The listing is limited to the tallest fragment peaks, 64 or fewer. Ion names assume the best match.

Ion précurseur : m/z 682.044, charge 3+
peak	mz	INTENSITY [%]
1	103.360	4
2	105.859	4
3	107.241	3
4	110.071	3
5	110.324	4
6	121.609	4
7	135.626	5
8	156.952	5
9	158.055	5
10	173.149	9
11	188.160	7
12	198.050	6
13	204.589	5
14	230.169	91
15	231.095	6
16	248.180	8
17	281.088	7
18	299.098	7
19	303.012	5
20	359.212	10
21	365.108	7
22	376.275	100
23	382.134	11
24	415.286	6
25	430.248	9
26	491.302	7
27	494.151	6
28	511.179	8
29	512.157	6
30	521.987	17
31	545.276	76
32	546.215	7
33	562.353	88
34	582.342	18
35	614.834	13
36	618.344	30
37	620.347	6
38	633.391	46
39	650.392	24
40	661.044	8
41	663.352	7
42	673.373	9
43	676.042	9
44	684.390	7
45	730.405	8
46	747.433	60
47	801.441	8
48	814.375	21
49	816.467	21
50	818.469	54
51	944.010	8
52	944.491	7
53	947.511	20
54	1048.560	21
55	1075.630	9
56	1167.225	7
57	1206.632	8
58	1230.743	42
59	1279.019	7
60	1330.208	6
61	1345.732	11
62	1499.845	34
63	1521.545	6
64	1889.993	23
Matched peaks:
376.275,y1
491.302,y2
620.347,y3
816.467,y5
1230.743,y7
1499.845,y10
359.212,b1
430.248,b2
545.276,b3
814.375,b6
614.834,b8^2
663.352,b9^2
676.042,p-H2O^3
684.390,int PGDGK[TMT6plex]
230.169,cleaved tag
Likeliest peptide: [TMT6plex]-EADPGDGK[TMT6plex]PVEDK[TMT6plex] (high)
PTMs: a TMT 6/10/11-plex tag on the N-terminus, a TMT 6/10/11-plex tag on K8 and a TMT 6/10/11-plex tag on K13; Elemental formula: C80[13C]12H149N18[15N]3O30; Theoretical neutral mass: 2043.1093 Da; Intensity explained: 41%; Bond coverage: 9 of 12; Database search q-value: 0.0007; Neutral mass: 2043.110 Da; Stretches of unproven order: P4-D6, G7-K8

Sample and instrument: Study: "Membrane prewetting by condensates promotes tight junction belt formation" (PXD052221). Species of origin: Canis lupus familiaris. APEX2 biotin-phenol labelling, SP3 digestion with trypsin, TMT10plex labelling, high-pH fractionation into 6 fractions, nanoLC on Orbitrap Fusion Lumos, data-dependent acquisition. Sample conditions: strain: MDCK-II. For digestion, trypsin was used. The peptides were measured on Orbitrap Fusion Lumos.